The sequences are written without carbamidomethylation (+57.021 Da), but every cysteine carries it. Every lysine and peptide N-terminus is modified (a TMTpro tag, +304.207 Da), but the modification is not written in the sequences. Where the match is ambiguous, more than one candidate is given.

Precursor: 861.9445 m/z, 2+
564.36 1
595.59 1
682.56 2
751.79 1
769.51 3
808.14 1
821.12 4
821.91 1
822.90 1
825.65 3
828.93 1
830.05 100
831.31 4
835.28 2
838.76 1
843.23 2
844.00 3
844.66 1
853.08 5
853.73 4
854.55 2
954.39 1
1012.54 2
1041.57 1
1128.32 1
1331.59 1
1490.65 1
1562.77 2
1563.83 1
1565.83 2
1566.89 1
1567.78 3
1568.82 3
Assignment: STAM[+15.9949]NESSSGK
Match confidence: fairly high, 90%
Runners-up: -
PTMs: oxidation on M4
Elemental formula: C57[13C]14H121N15[15N]4O27S
Error: -0.4 ppm
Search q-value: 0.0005
Peak labels: {"769.51": "y5", "825.65": "b5", "853.08": "parent-H2O 2+", "1041.57": "b7"}

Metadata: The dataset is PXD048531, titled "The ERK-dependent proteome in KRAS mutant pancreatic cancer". Organism: Homo sapiens. Experimental condition: material: cultured cells; health: pancreatic ductal adenocarcinoma (KRAS mutant); extract: total peptides (global proteome); multiplexed conditions: SCH772984 1 uM vs vehicle (DMSO), 1 h and 24 h; fraction: 15. Digestion was done with trypsin. MS2 spectra: CID, acquired on Orbitrap Fusion Lumos. Fragment tolerance: 0.5 m/z.